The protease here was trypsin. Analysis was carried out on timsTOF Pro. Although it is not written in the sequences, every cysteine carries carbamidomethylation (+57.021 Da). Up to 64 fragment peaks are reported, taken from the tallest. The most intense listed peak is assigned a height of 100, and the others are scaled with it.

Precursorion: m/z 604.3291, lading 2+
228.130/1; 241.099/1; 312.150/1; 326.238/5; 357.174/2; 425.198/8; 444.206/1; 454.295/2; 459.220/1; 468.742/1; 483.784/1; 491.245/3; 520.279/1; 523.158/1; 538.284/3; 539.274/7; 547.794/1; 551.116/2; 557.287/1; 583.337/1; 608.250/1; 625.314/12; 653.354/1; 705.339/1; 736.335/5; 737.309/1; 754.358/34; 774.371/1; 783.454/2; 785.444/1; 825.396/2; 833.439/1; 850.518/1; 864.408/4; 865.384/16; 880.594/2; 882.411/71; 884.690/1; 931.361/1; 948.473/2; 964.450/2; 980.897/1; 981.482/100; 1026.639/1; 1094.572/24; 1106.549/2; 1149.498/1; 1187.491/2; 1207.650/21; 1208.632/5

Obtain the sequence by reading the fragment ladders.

A neutral mass of 1206.644 Da follows from the precursor at m/z 604.3291 with charge 2+.

Here is the y series, read from the C-terminus and starting from water plus a proton (19.018):
y ion 425.198: +406.180 = residues left unassigned
y ion 538.284: +113.086 = L/I
y ion 625.314: +87.030 = S
y ion 754.358: +129.044 = E
y ion 882.411: +128.053 = Q
y ion 981.482: +99.071 = V
y ion 1094.572: +113.090 = L/I
Gap from the last y ion to MH+: 113.08 = L/I

We read the b series from the N-terminus, starting from a proton (1.007):
b ion 326.238: +325.231 = residues left unassigned
b ion 454.295: +128.057 = Q
b ion 583.337: +129.042 = E
b ion 783.454: +200.117 = perhaps L/I + S, or T + V (order unknown)
Last b ion to whole peptide (MH+, less water): 406.19 = residues left unassigned

From these steps alone: LLVQESL<gap 406.180>. L is written for L/I.

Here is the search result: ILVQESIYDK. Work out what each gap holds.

Gap 406.180 -> YDK (406.185)
The whole peptide comes to 1206.650 Da, against 1206.644 measured.

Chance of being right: 99%
Interpreted peaks: 981.482 is y8, 882.411 is y7, 754.358 is y6, 1094.572 is y9, 1207.650 is parent, 865.384 is y7-NH3, 625.314 is y5, 425.198 is y3, 539.274 is y9-NH3(2+), 736.335 is y6-H2O, 326.238 is b3, 864.408 is y7-H2O, 538.284 is y4, 491.245 is y8(2+), 964.450 is y8-NH3, 357.174 is internal VQE, 454.295 is b4, 783.454 is b7, 583.337 is b5, 444.206 is internal VQES, 547.794 is y9(2+), 520.279 is y4-H2O, 653.354 is b6-NH3